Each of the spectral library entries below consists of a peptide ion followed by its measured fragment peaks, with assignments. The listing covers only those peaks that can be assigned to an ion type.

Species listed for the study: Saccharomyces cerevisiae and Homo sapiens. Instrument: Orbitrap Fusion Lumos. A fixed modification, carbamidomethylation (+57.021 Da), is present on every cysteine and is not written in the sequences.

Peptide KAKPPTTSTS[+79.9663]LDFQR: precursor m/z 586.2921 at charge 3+
175.1187 376 y1
183.1124 302 b2-NH3
450.2462 758 y3
565.2731 914 y4
666.3317 873 y12-H3PO4^2
678.3539 881 y5
715.3217 999 y12^2
747.3768 722 y6-H3PO4
845.3489 429 y6
848.4261 515 y7-H3PO4
1033.4276 454 y8
Estimated probability: 0.95

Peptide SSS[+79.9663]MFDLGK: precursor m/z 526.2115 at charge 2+
120.0809 374 imm. F
129.1025 435 y1-H2O
147.0767 627 a2
147.1130 410 y1
175.0715 403 b2
204.1340 410 y2
317.2195 495 y3
390.1922 679 y7-H3PO4^2
477.2198 281 precursor-H3PO4^2
579.3153 898 y5
710.3518 506 y6
779.3757 999 y7-H3PO4
Estimated probability: 0.95